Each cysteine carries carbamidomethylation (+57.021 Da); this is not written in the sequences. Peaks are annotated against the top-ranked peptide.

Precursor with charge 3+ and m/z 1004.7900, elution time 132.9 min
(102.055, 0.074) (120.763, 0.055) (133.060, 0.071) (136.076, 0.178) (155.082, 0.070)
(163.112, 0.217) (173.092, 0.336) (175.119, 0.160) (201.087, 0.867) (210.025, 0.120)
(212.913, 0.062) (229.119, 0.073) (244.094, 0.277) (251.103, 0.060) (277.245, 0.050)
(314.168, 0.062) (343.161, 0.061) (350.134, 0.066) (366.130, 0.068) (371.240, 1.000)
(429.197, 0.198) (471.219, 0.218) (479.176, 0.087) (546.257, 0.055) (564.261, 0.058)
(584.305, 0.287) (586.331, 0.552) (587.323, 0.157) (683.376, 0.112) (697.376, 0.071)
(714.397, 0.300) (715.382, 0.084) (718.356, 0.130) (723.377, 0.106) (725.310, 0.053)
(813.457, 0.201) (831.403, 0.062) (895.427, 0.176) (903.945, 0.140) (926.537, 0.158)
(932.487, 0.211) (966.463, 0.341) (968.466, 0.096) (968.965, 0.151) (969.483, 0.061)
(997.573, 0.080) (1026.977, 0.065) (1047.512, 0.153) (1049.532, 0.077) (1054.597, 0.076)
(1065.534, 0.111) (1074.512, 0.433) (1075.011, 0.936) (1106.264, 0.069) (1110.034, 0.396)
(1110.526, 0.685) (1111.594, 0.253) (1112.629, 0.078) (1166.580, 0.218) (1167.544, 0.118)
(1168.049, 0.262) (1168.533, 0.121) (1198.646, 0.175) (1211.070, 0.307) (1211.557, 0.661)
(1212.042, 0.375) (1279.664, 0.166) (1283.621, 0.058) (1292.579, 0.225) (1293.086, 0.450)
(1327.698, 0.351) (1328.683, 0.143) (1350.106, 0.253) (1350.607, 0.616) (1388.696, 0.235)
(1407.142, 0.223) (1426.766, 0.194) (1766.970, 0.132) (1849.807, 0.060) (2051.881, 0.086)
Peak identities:
mz,ion
175.119,y(1)
371.240,y(3)
587.323,y(5)
718.356,y(6)
932.487,y(8)
1047.512,y(9)
1388.696,y(12)
903.945,y(15)^2
968.466,y(16)^2
1074.512,y(18)^2
1110.034,y(19)^2
1167.544,y(20)^2
1211.070,y(21)^2
1292.579,y(22)^2
1350.106,y(23)^2
201.087,b(2)
314.168,b(3)
429.197,b(4)
895.427,y(15)-17^2
173.092,a(2)
366.130,internal-DYS
102.055,Imm-E
136.076,Imm-Y
968.965,y(16)^2 13C
1075.011,y(18)^2 13C
1110.526,y(19)^2 13C
1168.049,y(20)^2 13C
1293.086,y(22)^2 13C
1350.607,y(23)^2 13C
Possible sequences:
1. AEIDYSDAPDEFRDPLMDTLMTDPVR, 99%
Modified residues: none
Monoisotopic mass: 3011.3529 Da
Matched intensity: 54%
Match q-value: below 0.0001
Source protein: Ubiquitin conjugation factor E4 B (UBE4B, O95155)
Position in protein: 1221-1246
Measured neutral mass: 3011.348 Da

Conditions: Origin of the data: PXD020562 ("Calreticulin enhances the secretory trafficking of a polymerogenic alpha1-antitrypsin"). In terms of species, the sample is from Homo sapiens. Recorded for this sample: strain: Huh7.5; material: hepatoma cells; treatment: transfected with eYFP-ATZ; extract: GFP-Trap pull-down of eYFP-ATZ. Digestion was done with trypsin. Fragment ions were generated by HCD.